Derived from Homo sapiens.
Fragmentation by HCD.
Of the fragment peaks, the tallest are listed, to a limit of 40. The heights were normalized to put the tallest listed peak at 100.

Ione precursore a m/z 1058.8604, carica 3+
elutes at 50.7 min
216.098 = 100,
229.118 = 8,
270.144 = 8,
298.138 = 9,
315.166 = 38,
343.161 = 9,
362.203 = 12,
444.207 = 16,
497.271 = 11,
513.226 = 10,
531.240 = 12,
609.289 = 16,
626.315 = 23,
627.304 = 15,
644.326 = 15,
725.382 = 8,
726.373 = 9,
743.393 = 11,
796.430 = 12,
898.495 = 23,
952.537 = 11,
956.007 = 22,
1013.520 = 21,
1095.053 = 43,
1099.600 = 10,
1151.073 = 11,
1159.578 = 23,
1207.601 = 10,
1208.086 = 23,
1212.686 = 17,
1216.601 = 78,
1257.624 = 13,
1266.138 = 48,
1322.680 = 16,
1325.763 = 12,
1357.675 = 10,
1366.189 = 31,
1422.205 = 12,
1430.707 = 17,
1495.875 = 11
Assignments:
| m/z | ion |
|---|---|
| 362.203 | y3 +TNK |
| 796.430 | y7 |
| 952.537 | y8 +R |
| 1099.600 | y9 +F |
| 1212.686 | y10 +L |
| 1325.763 | y11 +I |
| 1495.875 | y13 +GI |
| 898.495 | y16++ +NGE |
| 956.007 | y17++ +D |
| 1013.520 | y18++ +D |
| 1095.053 | y19++ +Y |
| 1159.578 | y20++ +E |
| 1216.601 | y21++ +N |
| 1266.138 | y22++ +V |
| 1322.680 | y23++ +L |
| 1366.189 | y24++ +S |
| 1430.707 | y25++ +E |
| 216.098 | b2 +TN |
| 315.166 | b3 +V |
| 444.207 | b4 +E |
| 531.240 | b5 +S |
| 644.326 | b6 +L |
| 743.393 | b7 +V |
| 1207.601 | y21-H2O++ |
| 1208.086 | y21-NH3++ |
| 1257.624 | y22-NH3++ |
| 1357.675 | y24-NH3++ |
| 1422.205 | y25-NH3++ |
| 298.138 | b3-NH3 |
| 513.226 | b5-H2O |
| 626.315 | b6-H2O |
| 627.304 | b6-NH3 |
| 725.382 | b7-H2O |
| 726.373 | b7-NH3 |
| 229.118 | int. VE |
| 343.161 | int. NVE |
Ranking:
1. TNVESLVNEYDDNGEGIILFRPSHLTNK (very high, 99%)
Mods: none
Bond coverage: 18 of 27
Protein match: Protein disulfide-isomerase A3 (PDIA3, P30101)
Position in protein: 187-214
Species: Homo sapiens
Stretches of unproven order: T1-N2, N13-E15, G16-I17, P22-L25, T26-K28